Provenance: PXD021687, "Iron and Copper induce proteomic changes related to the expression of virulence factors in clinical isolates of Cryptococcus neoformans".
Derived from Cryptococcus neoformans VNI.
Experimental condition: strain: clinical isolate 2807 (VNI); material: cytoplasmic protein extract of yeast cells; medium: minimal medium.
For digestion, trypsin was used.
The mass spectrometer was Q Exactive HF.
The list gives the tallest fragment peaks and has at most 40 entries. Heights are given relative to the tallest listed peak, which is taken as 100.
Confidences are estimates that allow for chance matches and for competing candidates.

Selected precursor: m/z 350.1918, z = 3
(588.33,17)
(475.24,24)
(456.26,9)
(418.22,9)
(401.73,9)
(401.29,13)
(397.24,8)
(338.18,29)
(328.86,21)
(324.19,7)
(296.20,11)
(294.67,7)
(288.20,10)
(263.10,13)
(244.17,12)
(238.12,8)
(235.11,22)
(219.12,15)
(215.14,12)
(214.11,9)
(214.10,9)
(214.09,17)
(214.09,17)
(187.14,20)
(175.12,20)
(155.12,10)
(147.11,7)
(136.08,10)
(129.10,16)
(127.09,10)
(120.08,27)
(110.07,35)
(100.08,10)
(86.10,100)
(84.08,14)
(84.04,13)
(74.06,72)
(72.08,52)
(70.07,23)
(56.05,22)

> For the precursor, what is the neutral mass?
Mass (neutral) 1047.554 Da, computed as (m/z − 1.00728) × 3.

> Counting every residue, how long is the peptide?
Peptide length = 8 residues.

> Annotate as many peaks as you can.
72.08: immonium V
74.06: immonium T
86.10: immonium L/I
110.07: immonium H
136.08: immonium Y
175.12: y1+
187.14: int TL-CO
215.14: int TL
219.12: a2+
238.12: y3++
294.67: y4++
328.86: parent-CH4SO+++
338.18: y2+
397.24: b4-CH4SO+
401.73: y6++
475.24: y3+
588.33: y4+

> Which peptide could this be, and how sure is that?
M(ox)VTLLHYR
Reliability: firm
Other possibilities: none close

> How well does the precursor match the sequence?
That is an error of 0.0 ppm, since the calculated m/z is 350.1918.

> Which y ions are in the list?
y1, y2, y3, y4 and y6.